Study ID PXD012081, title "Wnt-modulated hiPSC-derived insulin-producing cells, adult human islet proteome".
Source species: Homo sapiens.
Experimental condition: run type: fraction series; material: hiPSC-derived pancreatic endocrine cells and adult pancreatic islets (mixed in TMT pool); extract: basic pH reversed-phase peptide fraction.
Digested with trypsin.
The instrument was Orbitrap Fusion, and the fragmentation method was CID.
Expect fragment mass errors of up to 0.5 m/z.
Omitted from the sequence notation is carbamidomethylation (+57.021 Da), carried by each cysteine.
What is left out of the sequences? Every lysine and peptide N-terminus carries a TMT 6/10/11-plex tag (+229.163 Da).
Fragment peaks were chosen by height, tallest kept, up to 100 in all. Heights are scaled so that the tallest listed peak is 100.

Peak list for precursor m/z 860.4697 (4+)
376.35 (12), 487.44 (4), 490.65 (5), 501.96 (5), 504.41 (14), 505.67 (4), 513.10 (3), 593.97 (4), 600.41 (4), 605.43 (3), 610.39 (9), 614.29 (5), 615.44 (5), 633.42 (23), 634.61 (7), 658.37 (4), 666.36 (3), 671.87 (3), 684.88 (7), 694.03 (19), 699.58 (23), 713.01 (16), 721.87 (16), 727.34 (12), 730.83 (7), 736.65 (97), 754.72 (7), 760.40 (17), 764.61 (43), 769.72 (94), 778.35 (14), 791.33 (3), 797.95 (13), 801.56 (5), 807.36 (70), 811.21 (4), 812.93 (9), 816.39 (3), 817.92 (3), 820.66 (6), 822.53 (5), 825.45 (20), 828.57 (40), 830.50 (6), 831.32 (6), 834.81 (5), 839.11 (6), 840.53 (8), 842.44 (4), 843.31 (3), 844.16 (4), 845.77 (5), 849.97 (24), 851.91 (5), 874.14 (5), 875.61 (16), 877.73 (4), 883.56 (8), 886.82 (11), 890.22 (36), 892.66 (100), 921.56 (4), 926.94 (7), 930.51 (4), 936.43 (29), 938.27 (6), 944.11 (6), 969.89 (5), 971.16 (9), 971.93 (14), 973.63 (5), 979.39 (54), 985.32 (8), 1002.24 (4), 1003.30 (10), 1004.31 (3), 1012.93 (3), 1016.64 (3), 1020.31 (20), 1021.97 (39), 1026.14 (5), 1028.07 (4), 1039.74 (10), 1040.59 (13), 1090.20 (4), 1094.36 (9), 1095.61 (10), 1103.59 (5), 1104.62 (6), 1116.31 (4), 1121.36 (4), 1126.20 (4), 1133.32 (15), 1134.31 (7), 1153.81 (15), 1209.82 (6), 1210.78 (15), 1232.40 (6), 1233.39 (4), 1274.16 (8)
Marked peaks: y1 (376.35), y2 (504.41), y3 (633.42), y4 (764.61), y5 (892.66), b3 (610.39), b10(2+) (825.45), b11(2+) (890.22), b12(2+) (971.93), b13(3+) (694.03), b14(3+) (736.65), b15(2+) (1153.81), b15(3+) (769.72), b16(3+) (807.36), b17(2+) (1274.16), b17(3+) (849.97), b19(3+) (936.43), b20(3+) (979.39), b21(3+) (1021.97), y3-H2O (615.44), y3+i (634.61)
Best candidate: QHDQLEAQKLEYHQVIQQMEQK
P(correct): 0.99
Bond coverage: 13 of 21 | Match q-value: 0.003 | Species: Homo sapiens | Neutral mass: 3437.850 Da | Stretches of unproven order: Q1-D3, Q4-L10